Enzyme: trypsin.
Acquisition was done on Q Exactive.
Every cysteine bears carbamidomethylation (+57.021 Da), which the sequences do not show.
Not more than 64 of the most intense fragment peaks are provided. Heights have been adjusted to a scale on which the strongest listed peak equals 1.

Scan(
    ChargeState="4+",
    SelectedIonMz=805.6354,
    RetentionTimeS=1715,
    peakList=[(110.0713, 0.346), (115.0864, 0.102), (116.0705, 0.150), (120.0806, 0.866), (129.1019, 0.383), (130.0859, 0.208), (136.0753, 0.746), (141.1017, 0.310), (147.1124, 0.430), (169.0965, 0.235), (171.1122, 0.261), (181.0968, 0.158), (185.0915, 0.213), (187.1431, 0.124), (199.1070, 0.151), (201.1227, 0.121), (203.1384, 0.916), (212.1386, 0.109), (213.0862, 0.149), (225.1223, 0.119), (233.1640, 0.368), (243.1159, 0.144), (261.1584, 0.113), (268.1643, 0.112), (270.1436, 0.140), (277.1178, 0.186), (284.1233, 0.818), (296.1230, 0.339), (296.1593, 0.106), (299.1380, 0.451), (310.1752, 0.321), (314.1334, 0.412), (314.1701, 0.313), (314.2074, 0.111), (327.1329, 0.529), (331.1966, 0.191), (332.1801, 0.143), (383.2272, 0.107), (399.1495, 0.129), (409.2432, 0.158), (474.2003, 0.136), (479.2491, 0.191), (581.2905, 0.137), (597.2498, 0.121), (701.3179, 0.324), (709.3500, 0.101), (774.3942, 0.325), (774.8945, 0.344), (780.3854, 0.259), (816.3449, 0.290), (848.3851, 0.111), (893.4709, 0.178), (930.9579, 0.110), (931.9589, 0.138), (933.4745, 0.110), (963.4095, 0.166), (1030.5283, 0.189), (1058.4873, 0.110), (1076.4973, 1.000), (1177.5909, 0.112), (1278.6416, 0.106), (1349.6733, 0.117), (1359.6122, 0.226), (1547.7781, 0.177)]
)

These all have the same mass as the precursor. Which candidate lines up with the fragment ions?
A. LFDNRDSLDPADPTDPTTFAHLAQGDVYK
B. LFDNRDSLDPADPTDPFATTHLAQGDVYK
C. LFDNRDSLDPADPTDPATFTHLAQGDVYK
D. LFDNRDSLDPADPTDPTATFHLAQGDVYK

D, peptide LFDNRDSLDPADPTDPTATFHLAQGDVYK. Matched b and y ions: 16 for A, 15 for B, 16 for C and 18 for D.

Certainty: very strong
Explained peaks: 110.0713 imm(H); 120.0806 imm(F); 129.1019 y_1-H2O; 130.0859 y_1-NH3; 136.0753 imm(Y); 141.1017 int(PA-CO); 147.1124 y_1; 169.0965 int(PA); 171.1122 int(PT-CO); 181.0968 int(PT-H2O); 185.0915 int(DP-CO); 199.1070 int(PT); 201.1227 int(SL); 213.0862 int(DP); 233.1640 a_2; 261.1584 b_2; 270.1436 int(PTA); 284.1233 int(DPA); 296.1230 int(DPT-H2O); 310.1752 y_2; 314.1334 int(DPT); 399.1495 int(DPAD); 409.2432 y_3; 581.2905 y_5; 597.2498 int(PADPTD); 709.3500 y_6; 774.3942 y_14++; 774.8945 y_14++ isotope; 780.3854 y_7; 848.3851 b_7; 893.4709 y_8; 930.9579 y_17++; 1030.5283 y_9; 1058.4873 b_9-H2O; 1076.4973 b_9; 1177.5909 y_10; 1278.6416 y_11; 1349.6733 y_12; 1359.6122 b_12; 1547.7781 y_14